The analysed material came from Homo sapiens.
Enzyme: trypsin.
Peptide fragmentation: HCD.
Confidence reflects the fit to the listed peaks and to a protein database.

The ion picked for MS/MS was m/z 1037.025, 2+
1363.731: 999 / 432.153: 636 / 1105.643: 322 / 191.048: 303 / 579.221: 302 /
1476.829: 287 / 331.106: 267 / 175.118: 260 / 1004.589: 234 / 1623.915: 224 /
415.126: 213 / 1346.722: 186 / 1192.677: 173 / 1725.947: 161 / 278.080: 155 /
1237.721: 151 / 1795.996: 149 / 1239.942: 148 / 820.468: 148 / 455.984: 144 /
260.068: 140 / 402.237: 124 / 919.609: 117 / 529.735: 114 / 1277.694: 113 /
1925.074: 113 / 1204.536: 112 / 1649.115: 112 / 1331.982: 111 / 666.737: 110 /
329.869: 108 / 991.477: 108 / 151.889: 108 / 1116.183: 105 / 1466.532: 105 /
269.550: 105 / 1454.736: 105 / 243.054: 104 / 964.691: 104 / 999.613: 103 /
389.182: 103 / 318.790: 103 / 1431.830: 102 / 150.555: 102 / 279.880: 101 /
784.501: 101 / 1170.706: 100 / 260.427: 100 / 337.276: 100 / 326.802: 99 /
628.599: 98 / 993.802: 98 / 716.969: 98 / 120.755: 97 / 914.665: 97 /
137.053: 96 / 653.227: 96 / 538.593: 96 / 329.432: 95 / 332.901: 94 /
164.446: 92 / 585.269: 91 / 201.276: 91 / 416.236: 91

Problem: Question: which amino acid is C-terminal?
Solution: Arginine, R.

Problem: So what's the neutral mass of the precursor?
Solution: Take the m/z, subtract 1.00728, multiply what remains by 2, and you get 2072.035 Da.

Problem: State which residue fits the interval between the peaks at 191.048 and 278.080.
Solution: Observed 87.032, residue mass 87.032, matched to serine (S).

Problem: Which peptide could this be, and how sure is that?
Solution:
1. (+43.01)-M(+15.99)SATFIGNSTAIQELFKR: 0.99

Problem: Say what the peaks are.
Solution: 1363.731 y12; 432.153 b4-H2O; 1105.643 y9; 191.048 b1; 579.221 b5-H2O; 1476.829 y13; 331.106 b3-H2O; 175.118 y1; 1004.589 y8; 1623.915 y14; 1346.722 y12-NH3; 1192.677 y10; 278.080 b2; 1795.996 y16; 820.468 y6; 260.068 b2-H2O

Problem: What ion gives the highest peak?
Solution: The ion at m/z 1363.731 is y12, corresponding to the last 12 residues (GNSTAIQELFKR), charge 1+.

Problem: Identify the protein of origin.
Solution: Tubulin beta-4B chain (TUBB4B, P68371), residues 363 to 380; the same sequence is also encoded elsewhere (other genes: 2).

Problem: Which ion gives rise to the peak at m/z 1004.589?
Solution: The ion at m/z 1004.589 is y8, corresponding to the last 8 residues (AIQELFKR), charge 1+.

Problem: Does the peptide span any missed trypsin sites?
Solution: 1, located after K17.